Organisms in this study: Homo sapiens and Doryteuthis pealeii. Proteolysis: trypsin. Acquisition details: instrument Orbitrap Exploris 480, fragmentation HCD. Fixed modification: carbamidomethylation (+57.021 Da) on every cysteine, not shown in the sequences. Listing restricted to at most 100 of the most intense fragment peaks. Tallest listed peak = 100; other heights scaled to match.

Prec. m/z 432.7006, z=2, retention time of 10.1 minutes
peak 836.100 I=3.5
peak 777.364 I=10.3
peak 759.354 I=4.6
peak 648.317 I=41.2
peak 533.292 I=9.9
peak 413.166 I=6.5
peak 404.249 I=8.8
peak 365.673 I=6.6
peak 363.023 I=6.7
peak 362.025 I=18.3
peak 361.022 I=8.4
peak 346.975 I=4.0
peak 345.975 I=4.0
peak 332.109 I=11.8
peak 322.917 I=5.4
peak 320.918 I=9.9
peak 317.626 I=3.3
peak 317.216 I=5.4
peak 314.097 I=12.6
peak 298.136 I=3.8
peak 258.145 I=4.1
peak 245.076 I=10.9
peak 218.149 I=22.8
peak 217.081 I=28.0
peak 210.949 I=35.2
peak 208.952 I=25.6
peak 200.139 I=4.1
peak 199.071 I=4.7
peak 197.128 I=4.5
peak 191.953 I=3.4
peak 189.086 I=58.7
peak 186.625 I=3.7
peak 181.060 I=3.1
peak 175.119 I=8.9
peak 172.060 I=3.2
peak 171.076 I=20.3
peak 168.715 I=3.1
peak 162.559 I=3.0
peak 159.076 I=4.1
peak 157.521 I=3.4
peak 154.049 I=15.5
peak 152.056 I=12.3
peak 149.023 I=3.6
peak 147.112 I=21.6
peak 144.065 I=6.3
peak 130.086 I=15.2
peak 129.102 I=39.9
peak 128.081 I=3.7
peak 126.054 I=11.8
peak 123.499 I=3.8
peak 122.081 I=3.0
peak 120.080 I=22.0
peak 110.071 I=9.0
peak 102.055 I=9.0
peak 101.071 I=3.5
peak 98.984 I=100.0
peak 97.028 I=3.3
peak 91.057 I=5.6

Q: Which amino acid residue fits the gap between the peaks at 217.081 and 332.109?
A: The residue mass of aspartate (D) is 115.027, which matches the gap of 115.028.

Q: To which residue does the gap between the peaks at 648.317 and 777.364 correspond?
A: The spacing comes out at 129.047. That corresponds to glutamate (E), residue mass 129.043.

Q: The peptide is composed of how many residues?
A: The peptide has 8 residues.

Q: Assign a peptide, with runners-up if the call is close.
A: SEDESVAK
Match confidence: almost certain, 99%

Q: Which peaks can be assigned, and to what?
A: immonium E at 102.055 | y1-H2O at 129.102 | y1-NH3 at 130.086 | y1 at 147.112 | a2 at 189.086 | b2-H2O at 199.071 | y2-H2O at 200.139 | b2 at 217.081 | y2 at 218.149 | y5-H2O 2+ at 258.145 | b3-H2O at 314.097 | y3 at 317.216 | b3 at 332.109 | y4 at 404.249 | y5 at 533.292 | y6 at 648.317 | y7-H2O at 759.354 | y7 at 777.364